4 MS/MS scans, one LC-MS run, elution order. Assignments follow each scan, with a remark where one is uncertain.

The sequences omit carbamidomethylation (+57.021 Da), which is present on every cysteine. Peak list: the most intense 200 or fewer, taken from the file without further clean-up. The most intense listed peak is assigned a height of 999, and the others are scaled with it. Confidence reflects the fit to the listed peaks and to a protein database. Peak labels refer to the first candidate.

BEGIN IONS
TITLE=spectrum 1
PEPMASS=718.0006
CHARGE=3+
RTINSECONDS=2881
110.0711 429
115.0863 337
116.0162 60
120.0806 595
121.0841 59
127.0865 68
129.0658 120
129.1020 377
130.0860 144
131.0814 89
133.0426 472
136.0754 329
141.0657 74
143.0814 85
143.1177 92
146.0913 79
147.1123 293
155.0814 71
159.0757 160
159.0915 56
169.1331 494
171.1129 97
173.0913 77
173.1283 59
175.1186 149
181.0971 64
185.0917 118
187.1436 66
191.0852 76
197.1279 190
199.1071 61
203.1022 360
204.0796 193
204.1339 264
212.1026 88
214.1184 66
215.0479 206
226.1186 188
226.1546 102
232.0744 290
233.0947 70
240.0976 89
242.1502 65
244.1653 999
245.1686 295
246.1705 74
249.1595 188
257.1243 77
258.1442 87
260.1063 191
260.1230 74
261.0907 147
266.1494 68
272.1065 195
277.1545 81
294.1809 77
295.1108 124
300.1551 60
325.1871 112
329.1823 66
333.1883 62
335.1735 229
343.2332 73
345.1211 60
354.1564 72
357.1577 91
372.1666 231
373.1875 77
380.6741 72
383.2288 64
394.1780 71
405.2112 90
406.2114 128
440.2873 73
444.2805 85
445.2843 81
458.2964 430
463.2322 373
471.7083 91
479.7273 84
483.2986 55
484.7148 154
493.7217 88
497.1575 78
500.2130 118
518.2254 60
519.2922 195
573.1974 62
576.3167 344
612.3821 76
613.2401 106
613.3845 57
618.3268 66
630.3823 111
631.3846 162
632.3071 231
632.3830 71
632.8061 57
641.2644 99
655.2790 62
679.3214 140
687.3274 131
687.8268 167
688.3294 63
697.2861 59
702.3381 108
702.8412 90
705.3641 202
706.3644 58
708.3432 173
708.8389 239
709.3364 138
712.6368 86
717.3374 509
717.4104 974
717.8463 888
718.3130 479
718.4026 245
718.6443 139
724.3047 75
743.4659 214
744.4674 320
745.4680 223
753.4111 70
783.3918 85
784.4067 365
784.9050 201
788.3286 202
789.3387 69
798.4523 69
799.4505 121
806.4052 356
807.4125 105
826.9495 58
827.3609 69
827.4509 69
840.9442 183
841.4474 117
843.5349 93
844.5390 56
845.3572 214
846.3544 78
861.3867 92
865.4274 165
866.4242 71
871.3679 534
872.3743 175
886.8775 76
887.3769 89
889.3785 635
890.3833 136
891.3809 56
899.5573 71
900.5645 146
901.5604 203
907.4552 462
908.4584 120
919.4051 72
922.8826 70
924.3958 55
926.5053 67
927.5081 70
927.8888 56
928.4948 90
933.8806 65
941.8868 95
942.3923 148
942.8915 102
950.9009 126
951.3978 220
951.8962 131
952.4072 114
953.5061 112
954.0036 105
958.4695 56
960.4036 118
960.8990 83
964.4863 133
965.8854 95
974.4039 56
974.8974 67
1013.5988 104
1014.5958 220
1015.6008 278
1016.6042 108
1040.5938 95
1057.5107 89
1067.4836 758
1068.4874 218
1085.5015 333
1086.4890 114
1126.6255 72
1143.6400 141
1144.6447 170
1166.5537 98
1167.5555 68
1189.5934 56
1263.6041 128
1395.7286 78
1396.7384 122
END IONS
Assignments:
ion	m/z
y1	147.1123
y2	204.1339
y3	335.1735
y4	406.2114
y5	463.2322
y6	576.3167
y7	705.3641
y8	806.4052
y9	907.4552
y10	1067.4836
y11	1166.5537
y12	1263.6041
y12²⁺	632.3071
b3	372.1666
b6	641.2644
b7	788.3286
b8	889.3785
b9²⁺	493.7217
b10	1085.5015
y1-H2O	129.1020
y1-NH3	130.0860
b3-H2O	354.1564
b8-H2O	871.3679
b9-H2O²⁺	484.7148
a8	861.3867
a10	1057.5107
LGA internal	242.1502
GAM internal	260.1063
ELG internal	300.1551
PVC internal	357.1577
LGAM internal	373.1875
PGDFT internal	518.2254
immonium H	110.0711
immonium F	120.0806
immonium C(cam)	133.0426
immonium F M+1	121.0841
y12²⁺ M+1	632.8061
y7 M+1	706.3644
b7 M+1	789.3387
y8 M+1	807.4125
b8-H2O M+1	872.3743
b8 M+1	890.3833
b8 M+2	891.3809
y9 M+1	908.4584
y10 M+1	1068.4874
y11 M+1	1167.5555
Assignment: FSHPGDFTPVCTTELGAMGK, very strong
Elemental formula: C94H142N24O30S2
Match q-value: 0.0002
Observed mass: 2150.980 Da
Order not fixed by the main ion series: F1-H3, P4-D6

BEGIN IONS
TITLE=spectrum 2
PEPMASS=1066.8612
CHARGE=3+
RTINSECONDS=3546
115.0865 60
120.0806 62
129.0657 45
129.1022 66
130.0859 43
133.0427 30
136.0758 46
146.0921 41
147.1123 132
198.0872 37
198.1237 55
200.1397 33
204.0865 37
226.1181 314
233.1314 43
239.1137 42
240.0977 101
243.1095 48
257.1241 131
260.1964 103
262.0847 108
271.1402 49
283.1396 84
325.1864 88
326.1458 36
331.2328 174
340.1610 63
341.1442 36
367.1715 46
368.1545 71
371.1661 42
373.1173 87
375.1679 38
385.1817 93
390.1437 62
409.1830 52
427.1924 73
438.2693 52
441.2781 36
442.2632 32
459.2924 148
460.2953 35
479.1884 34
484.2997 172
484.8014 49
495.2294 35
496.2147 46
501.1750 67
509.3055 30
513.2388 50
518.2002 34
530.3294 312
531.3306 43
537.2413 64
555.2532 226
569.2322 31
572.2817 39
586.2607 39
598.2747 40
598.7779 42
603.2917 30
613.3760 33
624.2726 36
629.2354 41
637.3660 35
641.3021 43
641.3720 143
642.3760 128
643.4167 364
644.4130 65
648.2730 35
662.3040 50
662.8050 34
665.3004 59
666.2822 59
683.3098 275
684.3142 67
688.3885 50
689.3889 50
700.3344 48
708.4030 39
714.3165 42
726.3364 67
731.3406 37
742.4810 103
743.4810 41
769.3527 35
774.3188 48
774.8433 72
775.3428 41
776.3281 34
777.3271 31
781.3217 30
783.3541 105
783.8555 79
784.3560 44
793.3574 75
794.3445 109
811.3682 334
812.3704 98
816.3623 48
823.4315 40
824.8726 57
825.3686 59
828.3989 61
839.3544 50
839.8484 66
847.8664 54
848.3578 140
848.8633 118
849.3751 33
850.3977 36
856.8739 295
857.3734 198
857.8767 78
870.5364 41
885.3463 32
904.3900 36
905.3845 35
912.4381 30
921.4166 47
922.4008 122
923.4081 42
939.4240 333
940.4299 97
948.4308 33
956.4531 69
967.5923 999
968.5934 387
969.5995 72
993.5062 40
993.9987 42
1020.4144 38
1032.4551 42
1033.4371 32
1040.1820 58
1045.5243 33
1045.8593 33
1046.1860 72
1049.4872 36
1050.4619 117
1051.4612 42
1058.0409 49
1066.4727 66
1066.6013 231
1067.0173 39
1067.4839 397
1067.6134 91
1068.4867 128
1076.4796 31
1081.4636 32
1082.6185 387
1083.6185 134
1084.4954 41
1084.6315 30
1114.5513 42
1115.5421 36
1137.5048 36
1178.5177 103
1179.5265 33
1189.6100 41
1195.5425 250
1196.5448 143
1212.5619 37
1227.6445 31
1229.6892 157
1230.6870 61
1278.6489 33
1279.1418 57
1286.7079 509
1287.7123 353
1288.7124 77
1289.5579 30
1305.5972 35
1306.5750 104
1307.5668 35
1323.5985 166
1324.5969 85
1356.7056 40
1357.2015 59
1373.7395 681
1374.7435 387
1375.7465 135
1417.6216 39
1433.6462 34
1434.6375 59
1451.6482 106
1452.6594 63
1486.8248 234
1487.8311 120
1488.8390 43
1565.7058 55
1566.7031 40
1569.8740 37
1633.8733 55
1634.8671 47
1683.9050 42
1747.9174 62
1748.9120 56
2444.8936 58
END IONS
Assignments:
ion	m/z
y1	147.1123
y2	260.1964
y3	331.2328
y4	459.2924
y5	530.3294
y6	643.4167
y7	742.4810
y8	870.5364
y9	967.5923
y9²⁺	484.2997
y10	1082.6185
y11	1229.6892
y12	1286.7079
y13	1373.7395
y14	1486.8248
y15	1633.8733
y16	1747.9174
b2	226.1181
b3	283.1396
b4	340.1610
b5	427.1924
b6	555.2532
b7	683.3098
b8	811.3682
b9	939.4240
b11	1195.5425
b12	1323.5985
b13	1451.6482
b14	1565.7058
y1-H2O	129.1022
y1-NH3	130.0859
y4-H2O	441.2781
y4-NH3	442.2632
y13-NH3	1356.7056
y16-CH4SO	1683.9050
y18-H2O²⁺	993.5062
b5-H2O	409.1830
b6-H2O	537.2413
b7-H2O	665.3004
b7-NH3	666.2822
b8-H2O	793.3574
b8-NH3	794.3445
b9-H2O	921.4166
b9-NH3	922.4008
b10-NH3	1050.4619
b11-NH3	1178.5177
b12-H2O	1305.5972
b12-NH3	1306.5750
b13-H2O	1433.6462
b13-NH3	1434.6375
a2	198.1237
p-CH4SO³⁺	1045.5243
QN internal	243.1095
QQ internal	257.1241
NM[+15.9949] internal	262.0847
AQA internal	271.1402
PQV internal	325.1864
DPQ internal	341.1442
QQN internal	371.1661
NM[+15.9949]L internal	375.1679
QQQ internal	385.1817
QNM[+15.9949] internal	390.1437
PQVL internal	438.2693
PQVLA internal	509.3055
QQQQ internal	513.2388
QQNM[+15.9949] internal	518.2002
PQVLAQ internal	637.3660
immonium F	120.0806
y4 M+1	460.2953
y9²⁺ M+1	484.8014
y5 M+1	531.3306
b7 M+1	684.3142
y7 M+1	743.4810
b8 M+1	812.3704
b9-NH3 M+1	923.4081
b9 M+1	940.4299
y9 M+1	968.5934
y9 M+2	969.5995
p-CH4SO³⁺ M+1	1045.8593
p-CH4SO³⁺ M+2	1046.1860
b10-NH3 M+1	1051.4612
y10 M+1	1083.6185
y10 M+2	1084.6315
b11-NH3 M+1	1179.5265
b11 M+1	1196.5448
y11 M+1	1230.6870
y12 M+1	1287.7123
y12 M+2	1288.7124
b12 M+1	1324.5969
y13 M+1	1374.7435
y13 M+2	1375.7465
b13 M+1	1452.6594
y14 M+1	1487.8311
y14 M+2	1488.8390
b14 M+1	1566.7031
y15 M+1	1634.8671
y16 M+1	1748.9120
Assignment: PQGGSQQQQQQQQNM[+15.9949]LSGFDPQVLAQALK, very strong
Elemental formula: C134H216N42O47S
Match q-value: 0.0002
Observed mass: 3197.562 Da
Order not fixed by the main ion series: P1-Q2

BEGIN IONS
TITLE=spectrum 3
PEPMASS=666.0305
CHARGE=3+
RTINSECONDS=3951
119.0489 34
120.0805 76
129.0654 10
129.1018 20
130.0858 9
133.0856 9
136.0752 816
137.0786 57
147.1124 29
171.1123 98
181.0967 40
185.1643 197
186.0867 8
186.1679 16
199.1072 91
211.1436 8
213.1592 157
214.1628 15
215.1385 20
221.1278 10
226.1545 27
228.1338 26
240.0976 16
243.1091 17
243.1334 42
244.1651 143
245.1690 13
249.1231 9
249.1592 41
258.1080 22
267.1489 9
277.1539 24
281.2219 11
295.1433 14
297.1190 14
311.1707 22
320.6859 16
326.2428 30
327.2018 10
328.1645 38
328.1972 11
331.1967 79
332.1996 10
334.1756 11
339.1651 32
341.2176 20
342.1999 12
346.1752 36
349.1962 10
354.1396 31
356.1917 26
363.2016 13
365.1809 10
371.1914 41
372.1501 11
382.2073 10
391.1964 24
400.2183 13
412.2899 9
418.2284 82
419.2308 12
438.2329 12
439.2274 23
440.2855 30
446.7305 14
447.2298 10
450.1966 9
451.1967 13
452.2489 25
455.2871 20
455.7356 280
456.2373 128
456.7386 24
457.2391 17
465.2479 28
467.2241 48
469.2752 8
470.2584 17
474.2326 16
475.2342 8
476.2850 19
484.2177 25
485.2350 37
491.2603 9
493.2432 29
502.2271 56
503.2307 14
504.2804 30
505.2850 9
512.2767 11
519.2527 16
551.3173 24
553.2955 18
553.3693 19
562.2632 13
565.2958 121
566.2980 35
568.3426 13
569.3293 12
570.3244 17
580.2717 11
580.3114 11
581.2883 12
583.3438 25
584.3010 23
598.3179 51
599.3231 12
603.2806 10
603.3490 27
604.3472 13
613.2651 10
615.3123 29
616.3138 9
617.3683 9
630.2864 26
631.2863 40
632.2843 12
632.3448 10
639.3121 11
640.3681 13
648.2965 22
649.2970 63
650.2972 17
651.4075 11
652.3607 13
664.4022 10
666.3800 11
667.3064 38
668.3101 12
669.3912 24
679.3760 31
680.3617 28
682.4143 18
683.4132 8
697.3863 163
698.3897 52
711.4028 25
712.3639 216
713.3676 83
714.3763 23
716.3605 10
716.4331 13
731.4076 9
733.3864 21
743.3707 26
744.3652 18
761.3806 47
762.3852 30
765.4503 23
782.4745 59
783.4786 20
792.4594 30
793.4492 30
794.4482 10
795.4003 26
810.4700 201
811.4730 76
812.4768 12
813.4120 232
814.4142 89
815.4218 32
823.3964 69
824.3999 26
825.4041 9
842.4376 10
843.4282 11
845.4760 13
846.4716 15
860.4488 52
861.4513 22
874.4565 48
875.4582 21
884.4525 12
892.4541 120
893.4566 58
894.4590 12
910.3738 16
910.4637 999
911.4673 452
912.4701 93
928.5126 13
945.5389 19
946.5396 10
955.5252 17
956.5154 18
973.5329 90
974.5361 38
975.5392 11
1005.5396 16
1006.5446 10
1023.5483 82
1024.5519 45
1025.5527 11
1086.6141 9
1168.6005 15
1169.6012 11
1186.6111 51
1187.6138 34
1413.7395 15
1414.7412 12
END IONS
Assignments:
ion	m/z
y1	147.1124
y2	244.1651
y4²⁺	228.1338
y5	568.3426
y6²⁺	341.2176
y7	810.4700
b7	813.4120
y1-H2O	129.1018
y1-NH3	130.0858
y2-H2O	226.1545
y4-NH3	438.2329
y5-NH3	551.3173
y6-NH3	664.4022
y7-H2O	792.4594
y7-NH3	793.4492
b6-NH3²⁺	334.1756
b7-H2O	795.4003
b10-NH3	1168.6005
y2 M+1	245.1690
y7-NH3 M+1	794.4482
y7 M+1	811.4730
y7 M+2	812.4768
b7 M+1	814.4142
b7 M+2	815.4218
b10-NH3 M+1	1169.6012
Assignment: RLVEADELKMEIIPNPK selected as M+1, weak; alternatively LVIEQGGLYLPTFFSSPK, very weak; alternatively RLVEADELKMEIIPN[+0.9840]PK, very weak; alternatively VIIEQGGLYLPTFFSSPK, very weak
Observed mass: 1995.070 Da (M+1 peak)

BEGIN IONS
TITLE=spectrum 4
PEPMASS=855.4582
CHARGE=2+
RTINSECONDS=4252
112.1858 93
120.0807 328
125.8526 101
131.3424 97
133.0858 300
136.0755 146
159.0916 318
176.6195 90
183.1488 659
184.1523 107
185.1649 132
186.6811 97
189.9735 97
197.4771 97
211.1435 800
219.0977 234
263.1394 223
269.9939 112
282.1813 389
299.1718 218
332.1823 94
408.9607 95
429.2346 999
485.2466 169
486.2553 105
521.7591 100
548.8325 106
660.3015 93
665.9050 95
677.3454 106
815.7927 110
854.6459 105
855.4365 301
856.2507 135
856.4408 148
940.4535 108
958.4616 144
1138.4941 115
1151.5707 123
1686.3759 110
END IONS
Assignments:
ion	m/z
y2	219.0977
y3	332.1823
y4	429.2346
b3	299.1718
b4	485.2466
b9	958.4616
b9-H2O	940.4535
b11-NH3	1151.5707
PLA internal	282.1813
immonium W	159.0916
Assignment: NALWLESGSPLIPLAE, strong
Elemental formula: C79H124N18O24
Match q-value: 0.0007
Species: Brassica napus
Observed mass: 1708.902 Da
Order not fixed by the main ion series: N1-L3, L5-S9, P10-I12, A15-E16

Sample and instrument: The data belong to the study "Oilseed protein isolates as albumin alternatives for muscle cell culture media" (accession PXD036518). Experimental condition: organism: Brassica napus; material: rapeseed protein isolate; extract: alkaline extraction, acid precipitation, soluble at pH 7.2, ultrafiltration 3 kDa. Protease for the digest: trypsin. Note that the data were acquired on Orbitrap Exploris 480 with HCD fragmentation.